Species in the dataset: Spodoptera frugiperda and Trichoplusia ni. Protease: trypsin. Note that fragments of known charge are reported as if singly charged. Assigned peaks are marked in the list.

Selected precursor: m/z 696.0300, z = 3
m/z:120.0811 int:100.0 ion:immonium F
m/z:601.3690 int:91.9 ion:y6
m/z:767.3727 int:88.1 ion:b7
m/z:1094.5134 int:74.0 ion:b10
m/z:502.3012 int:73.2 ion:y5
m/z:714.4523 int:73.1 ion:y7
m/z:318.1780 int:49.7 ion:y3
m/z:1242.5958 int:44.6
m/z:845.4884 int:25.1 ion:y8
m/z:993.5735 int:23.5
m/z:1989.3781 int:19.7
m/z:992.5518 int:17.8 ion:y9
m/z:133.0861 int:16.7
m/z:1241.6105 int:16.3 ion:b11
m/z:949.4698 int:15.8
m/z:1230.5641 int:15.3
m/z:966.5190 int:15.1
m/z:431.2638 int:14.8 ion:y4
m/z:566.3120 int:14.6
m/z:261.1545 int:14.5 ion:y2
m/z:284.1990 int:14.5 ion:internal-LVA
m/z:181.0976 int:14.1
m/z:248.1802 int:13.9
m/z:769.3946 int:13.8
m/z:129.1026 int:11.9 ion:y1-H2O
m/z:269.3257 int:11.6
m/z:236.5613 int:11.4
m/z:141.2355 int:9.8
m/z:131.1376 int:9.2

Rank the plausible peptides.
1. IPC(cam)PIGEPTEFMLVALGNK (confidence 99%)

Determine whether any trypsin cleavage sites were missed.
Count: 0.

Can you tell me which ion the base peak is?
Assignment for m/z 120.0811: immonium F, i.e. the immonium ion of phenylalanine.

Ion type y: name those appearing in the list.
y2, y3, y4, y5, y6, y7, y8 and y9.

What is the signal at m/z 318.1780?
The m/z 318.1780 peak is y3, meaning the last 3 residues (GNK), charge 1+.